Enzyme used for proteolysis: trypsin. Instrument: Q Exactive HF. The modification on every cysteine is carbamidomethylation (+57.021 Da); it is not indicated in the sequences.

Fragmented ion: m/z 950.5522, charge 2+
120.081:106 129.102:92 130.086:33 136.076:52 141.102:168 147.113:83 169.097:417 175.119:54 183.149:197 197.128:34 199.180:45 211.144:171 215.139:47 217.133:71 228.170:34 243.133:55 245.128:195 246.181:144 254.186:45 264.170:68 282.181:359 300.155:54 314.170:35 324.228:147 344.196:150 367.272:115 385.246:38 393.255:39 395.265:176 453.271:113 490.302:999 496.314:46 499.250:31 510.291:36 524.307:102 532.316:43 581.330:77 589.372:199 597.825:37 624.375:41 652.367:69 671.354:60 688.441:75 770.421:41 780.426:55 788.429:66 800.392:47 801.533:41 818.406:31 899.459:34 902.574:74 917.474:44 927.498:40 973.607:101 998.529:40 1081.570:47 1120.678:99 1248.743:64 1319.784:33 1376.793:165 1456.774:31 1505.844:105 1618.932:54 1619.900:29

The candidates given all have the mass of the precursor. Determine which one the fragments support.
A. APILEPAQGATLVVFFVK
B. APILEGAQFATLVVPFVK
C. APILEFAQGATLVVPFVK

The peptide is APILEGAQFATLVVPFVK (B). The counts of b and y ions that match are 10 for A, 24 for B and 18 for C.

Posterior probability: 0.99
Fragment ions: 120.081 is imm. F; 129.102 is y1-H2O; 130.086 is y1-NH3; 141.102 is a2; 147.113 is y1; 169.097 is b2; 183.149 is PI-CO internal; 197.128 is VP internal; 211.144 is PI internal; 215.139 is TL internal; 217.133 is PF-CO internal; 228.170 is y2-H2O; 243.133 is LE internal; 245.128 is PF internal; 246.181 is y2; 254.186 is a3; 264.170 is b3-H2O; 282.181 is b3; 300.155 is LEG internal; 324.228 is PIL internal; 344.196 is VPF internal; 367.272 is a4; 385.246 is ATLV internal; 393.255 is y3; 395.265 is b4; 453.271 is PILE internal; 490.302 is y4; 496.314 is a5; 510.291 is PILEG internal; 524.307 is b5; 581.330 is b6; 589.372 is y5; 624.375 is a7; 652.367 is b7; 688.441 is y6; 780.426 is b8; 801.533 is y7; 902.574 is y8; 927.498 is b9; 973.607 is y9; 998.529 is b10; 1081.570 is b11-H2O; 1120.678 is y10; 1248.743 is y11; 1319.784 is y12; 1376.793 is y13; 1505.844 is y14; 1618.932 is y15